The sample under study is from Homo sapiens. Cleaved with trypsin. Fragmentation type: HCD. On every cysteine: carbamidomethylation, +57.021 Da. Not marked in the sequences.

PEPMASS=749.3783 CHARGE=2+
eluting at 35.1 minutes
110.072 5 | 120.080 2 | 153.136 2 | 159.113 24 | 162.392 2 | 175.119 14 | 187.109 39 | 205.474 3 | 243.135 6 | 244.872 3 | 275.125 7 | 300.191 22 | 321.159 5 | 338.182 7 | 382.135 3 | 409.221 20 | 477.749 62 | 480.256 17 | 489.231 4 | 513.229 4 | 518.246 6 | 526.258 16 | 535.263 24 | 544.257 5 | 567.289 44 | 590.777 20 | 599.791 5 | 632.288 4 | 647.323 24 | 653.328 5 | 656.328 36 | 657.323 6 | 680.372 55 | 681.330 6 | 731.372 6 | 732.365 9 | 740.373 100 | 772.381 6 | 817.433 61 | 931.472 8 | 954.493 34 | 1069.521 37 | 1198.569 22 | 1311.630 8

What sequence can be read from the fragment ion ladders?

The precursor at m/z 749.3783 with charge 2+ has a neutral mass of 1496.742 Da.

The y ladder begins at 19.018 (water plus a proton) and is read from the C-terminus:
y1 175.119: +156.101 = R
y2 338.182: +163.063 = Y
y3 409.221: +71.039 = A
y4 480.256: +71.035 = A
y5 567.289: +87.033 = S
y6 680.372: +113.083 = L/I
y7 817.433: +137.061 = H
y8 954.493: +137.060 = H
y9 1069.521: +115.028 = a gap consistent with D
y10 1198.569: +129.048 = E
Delta mass, final y ion to intact peptide (MH+): 299.18 = a gap (could be L/I + W, in either order)

From the N-terminus, the b series, with one proton (1.007) as its origin:
b2 187.109: +186.102 = a gap (could be S + V, in either order)
b3 300.191: +113.082 = L/I
b5 544.257: +244.066 = a gap (could be D + E, in either order)
b6 681.330: +137.073 = H
b8 931.472: +250.142 = a gap (could be H + L/I, in either order)

Combined: <186.102>LE<115.028>HHLSAAYR. These steps give only the mass of each gap. L = Leu or Ile.

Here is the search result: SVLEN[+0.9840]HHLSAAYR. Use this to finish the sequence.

The gap of 186.102 is SV, calculated 186.100.
The gap of 115.028 is N[+0.9840], calculated 115.027.
Whole peptide: calculated 1496.737 Da, measured 1496.742.

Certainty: firm, 99%
Annotation: 110.072: immonium H; 159.113: a2; 175.119: y1; 187.109: b2; 243.135: int. LE; 275.125: int. HH; 300.191: b3; 321.159: y2-NH3; 338.182: y2; 382.135: int. EN[+0.9840]H; 409.221: y3; 477.749: y8++; 480.256: y4; 526.258: b5-H2O; 535.263: y9++; 544.257: b5; 567.289: y5; 590.777: y10-H2O++; 599.791: y10++; 647.323: y11-H2O++; 653.328: a6; 656.328: y11++; 680.372: y6; 681.330: b6; 740.373: precursor-H2O++; 817.433: y7; 931.472: b8; 954.493: y8; 1069.521: y9; 1198.569: y10; 1311.630: y11